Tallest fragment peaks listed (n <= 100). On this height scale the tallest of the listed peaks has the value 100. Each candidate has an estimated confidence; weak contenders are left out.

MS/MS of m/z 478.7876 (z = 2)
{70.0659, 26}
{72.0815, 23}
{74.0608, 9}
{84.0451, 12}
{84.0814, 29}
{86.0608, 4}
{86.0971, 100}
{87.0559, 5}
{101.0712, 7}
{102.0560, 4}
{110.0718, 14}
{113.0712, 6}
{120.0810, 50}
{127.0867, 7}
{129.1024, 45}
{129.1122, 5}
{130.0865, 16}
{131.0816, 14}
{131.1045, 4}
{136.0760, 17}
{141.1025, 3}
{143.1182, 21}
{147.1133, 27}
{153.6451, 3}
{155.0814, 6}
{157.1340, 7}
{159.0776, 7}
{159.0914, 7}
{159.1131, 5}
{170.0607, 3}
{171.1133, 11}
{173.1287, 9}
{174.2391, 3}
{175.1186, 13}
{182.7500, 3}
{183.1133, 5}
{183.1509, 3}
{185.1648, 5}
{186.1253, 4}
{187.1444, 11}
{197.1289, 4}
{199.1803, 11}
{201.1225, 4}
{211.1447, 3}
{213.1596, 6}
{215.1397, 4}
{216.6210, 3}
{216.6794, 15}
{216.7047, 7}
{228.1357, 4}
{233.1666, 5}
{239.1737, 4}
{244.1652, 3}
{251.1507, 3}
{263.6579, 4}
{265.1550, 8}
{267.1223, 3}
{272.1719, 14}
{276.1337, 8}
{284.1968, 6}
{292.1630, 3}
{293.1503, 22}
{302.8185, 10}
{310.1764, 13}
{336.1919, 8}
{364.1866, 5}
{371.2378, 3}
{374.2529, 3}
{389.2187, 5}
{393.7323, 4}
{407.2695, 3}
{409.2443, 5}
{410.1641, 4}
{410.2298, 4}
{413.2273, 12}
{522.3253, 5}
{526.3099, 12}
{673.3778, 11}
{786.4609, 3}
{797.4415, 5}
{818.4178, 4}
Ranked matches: {"GLLFLHTR": 0.95}
Mods: none; Elemental formula: C45H73N13O10; Theoretical neutral mass: 955.5603 Da; Cleavages seen: 5 of 7; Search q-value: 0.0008; Residues whose order the peaks leave open: G1-L2, H6-T7
Annotation: y1 = 175.1186, y3 = 413.2273, y4 = 526.3099, y4^2 = 263.6579, y5 = 673.3778, y6 = 786.4609, y6^2 = 393.7323, b2 = 171.1133, b3 = 284.1968, a2 = 143.1182, T immonium = 74.0608, L/I immonium = 86.0971, H immonium = 110.0718, F immonium = 120.0810, R immonium = 129.1122

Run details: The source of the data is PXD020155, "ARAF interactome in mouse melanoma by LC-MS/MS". Sample species: Mus musculus. Sample details: strain: NRAS-mutated mouse melanoma cells; material: cultured melanoma cells; medium: HAM F-12 with 10% fetal bovine serum; extract: anti-ARAF immunoprecipitation, on-bead tryptic digest. Digestion of the proteins employed trypsin. Tandem mass spectra were obtained on Q Exactive HF-X by means of HCD fragmentation.